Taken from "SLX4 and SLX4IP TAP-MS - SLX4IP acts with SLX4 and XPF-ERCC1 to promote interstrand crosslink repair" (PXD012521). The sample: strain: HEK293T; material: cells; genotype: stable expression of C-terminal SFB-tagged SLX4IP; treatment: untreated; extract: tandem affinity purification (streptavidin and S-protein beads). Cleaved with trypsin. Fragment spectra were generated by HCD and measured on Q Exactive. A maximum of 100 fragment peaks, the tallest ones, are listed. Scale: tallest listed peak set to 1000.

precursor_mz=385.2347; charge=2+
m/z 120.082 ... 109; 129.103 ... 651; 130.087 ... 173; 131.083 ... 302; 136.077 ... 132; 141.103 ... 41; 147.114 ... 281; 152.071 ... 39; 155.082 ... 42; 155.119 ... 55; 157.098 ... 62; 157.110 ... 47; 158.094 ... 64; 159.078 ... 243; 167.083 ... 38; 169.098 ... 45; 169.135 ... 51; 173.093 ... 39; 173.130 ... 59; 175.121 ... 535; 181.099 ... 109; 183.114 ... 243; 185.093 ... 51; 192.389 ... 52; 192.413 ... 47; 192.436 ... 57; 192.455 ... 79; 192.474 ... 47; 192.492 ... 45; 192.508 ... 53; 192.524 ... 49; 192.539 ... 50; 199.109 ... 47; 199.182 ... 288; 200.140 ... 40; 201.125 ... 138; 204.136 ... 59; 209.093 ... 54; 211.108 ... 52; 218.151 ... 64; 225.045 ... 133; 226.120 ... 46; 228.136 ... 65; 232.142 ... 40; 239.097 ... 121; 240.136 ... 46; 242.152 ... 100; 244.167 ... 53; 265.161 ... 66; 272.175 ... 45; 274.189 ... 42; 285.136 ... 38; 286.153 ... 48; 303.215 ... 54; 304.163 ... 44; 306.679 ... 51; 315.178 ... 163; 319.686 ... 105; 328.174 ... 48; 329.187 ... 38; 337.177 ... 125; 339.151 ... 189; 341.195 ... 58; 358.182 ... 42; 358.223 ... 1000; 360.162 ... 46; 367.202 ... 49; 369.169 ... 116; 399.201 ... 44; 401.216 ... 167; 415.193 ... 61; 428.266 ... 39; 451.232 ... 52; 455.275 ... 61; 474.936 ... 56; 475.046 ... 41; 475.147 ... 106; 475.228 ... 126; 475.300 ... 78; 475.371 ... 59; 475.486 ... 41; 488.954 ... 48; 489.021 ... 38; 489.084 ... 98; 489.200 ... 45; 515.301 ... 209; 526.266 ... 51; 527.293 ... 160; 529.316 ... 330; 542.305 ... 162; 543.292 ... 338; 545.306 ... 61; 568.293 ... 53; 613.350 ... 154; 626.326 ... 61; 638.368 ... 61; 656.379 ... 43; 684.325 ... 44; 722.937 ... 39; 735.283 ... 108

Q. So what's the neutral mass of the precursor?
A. M = (m/z − 1.00728) × 2 = 768.455 Da.

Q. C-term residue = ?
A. That is arginine (R).

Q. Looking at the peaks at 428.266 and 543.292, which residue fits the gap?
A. They sit 115.026 apart, and that matches aspartate (D) (residue mass 115.027).

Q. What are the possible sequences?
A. LLDVPGR
Certainty: 99%

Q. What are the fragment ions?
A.
| m/z | ion |
|---|---|
| 157.110 | y(1)-H2O |
| 158.094 | y(1)-NH3 |
| 175.121 | y(1) |
| 199.182 | a(2) |
| 232.142 | y(2) |
| 319.686 | y(6)-H2O++ |
| 428.266 | y(4) |
| 526.266 | y(5)-NH3 |
| 543.292 | y(5) |
| 638.368 | y(6)-H2O |
| 656.379 | y(6) |

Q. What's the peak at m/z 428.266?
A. The identity of the m/z 428.266 peak is y(4): the last 4 residues (VPGR), charge 1+.

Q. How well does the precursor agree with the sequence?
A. Theoretical m/z = 385.2320, thus error = +7.1 ppm.